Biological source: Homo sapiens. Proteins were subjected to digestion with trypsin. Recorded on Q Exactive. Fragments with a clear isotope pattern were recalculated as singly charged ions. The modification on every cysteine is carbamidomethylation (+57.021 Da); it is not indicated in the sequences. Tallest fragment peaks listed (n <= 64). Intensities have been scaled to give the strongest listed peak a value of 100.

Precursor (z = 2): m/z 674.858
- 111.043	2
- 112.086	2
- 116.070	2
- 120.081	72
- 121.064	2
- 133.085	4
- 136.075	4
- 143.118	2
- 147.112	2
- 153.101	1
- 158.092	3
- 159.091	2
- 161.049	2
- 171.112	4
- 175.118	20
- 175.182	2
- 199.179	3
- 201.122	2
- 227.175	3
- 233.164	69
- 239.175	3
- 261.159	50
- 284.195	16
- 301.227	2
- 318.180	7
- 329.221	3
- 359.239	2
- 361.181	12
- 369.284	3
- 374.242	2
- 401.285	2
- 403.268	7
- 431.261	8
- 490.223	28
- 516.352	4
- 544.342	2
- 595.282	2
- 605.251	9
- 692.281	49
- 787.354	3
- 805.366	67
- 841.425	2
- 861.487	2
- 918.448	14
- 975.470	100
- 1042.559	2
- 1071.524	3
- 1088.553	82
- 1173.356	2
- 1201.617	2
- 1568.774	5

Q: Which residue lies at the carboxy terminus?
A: Arginine, symbol R.

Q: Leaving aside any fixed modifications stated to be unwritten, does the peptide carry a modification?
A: No, nothing to report.

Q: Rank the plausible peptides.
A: FLLGLLSDEGER
Confidence: 99%

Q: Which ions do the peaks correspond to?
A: 175.118 y1 | 361.181 y3 | 490.223 y4 | 605.251 y5 | 692.281 y6 | 805.366 y7 | 918.448 y8 | 975.470 y9 | 1088.553 y10 | 261.159 b2 | 374.242 b3 | 431.261 b4 | 544.342 b5 | 158.092 y1-NH3 | 787.354 y7-H2O | 1071.524 y10-NH3 | 233.164 a2 | 403.268 a4 | 516.352 a5 | 143.118 LG-CO internal | 171.112 LG internal | 199.179 LL-CO internal | 201.122 LS internal | 227.175 LL internal | 284.195 LLG internal | 112.086 imm(R-NH3) | 120.081 imm(F)

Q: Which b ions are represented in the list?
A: b2, b3, b4 and b5.

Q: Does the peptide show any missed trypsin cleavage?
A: Count: 0.

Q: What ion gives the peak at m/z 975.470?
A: mz=975.470; ion=y9; description=the last 9 residues (GLLSDEGER), charge 1+